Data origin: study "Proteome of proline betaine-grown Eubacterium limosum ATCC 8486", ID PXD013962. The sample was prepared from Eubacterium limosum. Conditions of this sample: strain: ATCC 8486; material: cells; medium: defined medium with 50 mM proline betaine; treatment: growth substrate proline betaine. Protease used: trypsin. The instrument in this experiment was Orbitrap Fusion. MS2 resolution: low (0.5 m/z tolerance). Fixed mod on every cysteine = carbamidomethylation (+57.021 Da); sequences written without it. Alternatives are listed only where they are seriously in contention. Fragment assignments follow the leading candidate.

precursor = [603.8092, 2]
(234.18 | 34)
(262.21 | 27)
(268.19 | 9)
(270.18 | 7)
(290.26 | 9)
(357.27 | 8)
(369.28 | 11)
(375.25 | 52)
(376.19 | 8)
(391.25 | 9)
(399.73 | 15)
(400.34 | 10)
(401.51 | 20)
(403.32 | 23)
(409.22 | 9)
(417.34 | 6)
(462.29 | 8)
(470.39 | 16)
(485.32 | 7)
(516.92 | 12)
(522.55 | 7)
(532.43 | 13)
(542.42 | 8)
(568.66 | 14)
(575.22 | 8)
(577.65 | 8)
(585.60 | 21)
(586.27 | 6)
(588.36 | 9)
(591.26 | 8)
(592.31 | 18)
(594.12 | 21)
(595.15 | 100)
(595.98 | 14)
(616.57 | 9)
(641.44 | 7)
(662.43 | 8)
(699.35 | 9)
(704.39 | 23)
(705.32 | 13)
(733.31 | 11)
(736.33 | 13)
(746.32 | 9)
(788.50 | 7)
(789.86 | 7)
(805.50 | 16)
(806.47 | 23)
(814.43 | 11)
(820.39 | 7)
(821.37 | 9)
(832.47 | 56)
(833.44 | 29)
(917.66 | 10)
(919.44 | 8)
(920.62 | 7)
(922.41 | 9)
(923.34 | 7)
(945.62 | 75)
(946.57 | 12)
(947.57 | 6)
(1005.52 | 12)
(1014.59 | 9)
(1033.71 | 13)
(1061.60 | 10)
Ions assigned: y2 +DR at 290.26 | y3 +L at 403.32 | y4 +E at 532.43 | y6 +TA at 704.39 | y7 +Q at 832.47 | y8 +I at 945.62 | b2 +NF at 262.21 | b3 +I at 375.25 | b8 at 917.66 | b3-H2O at 357.27 | b4-H2O at 485.32 | b9-H2O at 1014.59 | a2 at 234.18 | precursor-H2O 2+ at 595.15 | b3 iso1 at 376.19 | y6 iso1 at 705.32 | y7 iso1 at 833.44 | y8 iso1 at 946.57
Peptide: NFIQTAELDR
Posterior probability: 99%
Elemental formula: C52H83N15O18
Monoisotopic mass: 1205.6041 Da
Precursor error: -0.2 ppm
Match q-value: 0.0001
Observed mass: 1205.604 Da
Residues the ladder does not order: N1-F2, T5-A6, D9-R10